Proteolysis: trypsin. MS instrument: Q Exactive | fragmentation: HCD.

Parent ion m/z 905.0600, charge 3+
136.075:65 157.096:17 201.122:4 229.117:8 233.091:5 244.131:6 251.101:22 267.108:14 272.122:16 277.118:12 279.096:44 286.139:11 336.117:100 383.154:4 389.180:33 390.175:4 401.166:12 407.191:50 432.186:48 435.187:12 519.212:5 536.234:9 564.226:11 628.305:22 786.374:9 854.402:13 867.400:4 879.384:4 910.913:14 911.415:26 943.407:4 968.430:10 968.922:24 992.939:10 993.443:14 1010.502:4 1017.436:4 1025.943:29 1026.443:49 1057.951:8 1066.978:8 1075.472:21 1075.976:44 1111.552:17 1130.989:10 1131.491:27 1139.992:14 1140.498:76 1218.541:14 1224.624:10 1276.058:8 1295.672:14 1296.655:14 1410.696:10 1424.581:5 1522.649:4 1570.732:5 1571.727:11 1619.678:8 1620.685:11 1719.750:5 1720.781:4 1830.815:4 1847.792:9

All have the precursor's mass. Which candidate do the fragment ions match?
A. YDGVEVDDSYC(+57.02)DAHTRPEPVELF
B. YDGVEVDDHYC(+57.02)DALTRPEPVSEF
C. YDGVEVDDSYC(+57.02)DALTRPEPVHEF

Option C, YDGVEVDDSYC(+57.02)DALTRPEPVHEF.

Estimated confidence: confident
What each peak is: 136.075 [immonium Y]; 157.096 [internal GV]; 201.122 [internal VE-28]; 229.117 [internal VE]; 251.101 [a2]; 267.108 [internal HE]; 272.122 [internal DGV]; 277.118 [y2-18]; 279.096 [b2]; 286.139 [internal GVE]; 336.117 [b3]; 401.166 [internal DGVE]; 407.191 [a4]; 432.186 [y3]; 435.187 [b4]; 536.234 [a5]; 564.226 [b5]; 628.305 [y5]; 854.402 [y7]; 867.400 [y14^2]; 910.913 [y15^2]; 911.415 [y15^2 13C]; 968.430 [y16^2]; 1010.502 [y8]; 1017.436 [y17-17^2]; 1025.943 [y17^2]; 1026.443 [y17^2 13C]; 1066.978 [y18-17^2]; 1075.472 [y18^2]; 1075.976 [y18^2 13C]; 1111.552 [y9]; 1130.989 [y19-18^2]; 1131.491 [y19-17^2]; 1139.992 [y19^2]; 1224.624 [y10]; 1295.672 [y11]; 1410.696 [y12]; 1570.732 [y13]